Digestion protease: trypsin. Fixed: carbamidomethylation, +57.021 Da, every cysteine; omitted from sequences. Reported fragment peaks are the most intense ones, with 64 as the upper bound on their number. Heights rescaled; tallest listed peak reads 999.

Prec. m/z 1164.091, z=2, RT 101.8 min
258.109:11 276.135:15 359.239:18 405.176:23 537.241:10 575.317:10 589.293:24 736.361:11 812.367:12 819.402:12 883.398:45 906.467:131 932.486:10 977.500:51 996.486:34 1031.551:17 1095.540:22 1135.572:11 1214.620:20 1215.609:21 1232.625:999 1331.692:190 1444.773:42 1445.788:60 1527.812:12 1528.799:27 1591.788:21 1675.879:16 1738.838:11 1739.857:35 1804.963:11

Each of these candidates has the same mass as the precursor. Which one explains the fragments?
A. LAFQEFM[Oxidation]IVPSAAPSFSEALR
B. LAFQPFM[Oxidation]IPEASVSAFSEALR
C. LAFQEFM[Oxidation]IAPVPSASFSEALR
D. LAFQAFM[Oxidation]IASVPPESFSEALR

The answer is A. Matched fragment ions of the b and y series: 13 for A, 2 for B, 9 for C and 2 for D.

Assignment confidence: 99%
Peak annotations: 258.109 (QE internal), 276.135 (FQ internal), 359.239 (y3), 405.176 (FQE internal), 575.317 (y5), 589.293 (b5), 736.361 (b6), 819.402 (b7-CH4SO), 883.398 (b7), 906.467 (y8), 932.486 (b8-CH4SO), 977.500 (y9), 996.486 (b8), 1031.551 (b9-CH4SO), 1095.540 (b9), 1135.572 (y11), 1214.620 (y12-H2O), 1215.609 (y12-NH3), 1232.625 (y12), 1331.692 (y13), 1444.773 (y14), 1445.788 (y14 M+1), 1527.812 (y15-CH4SO)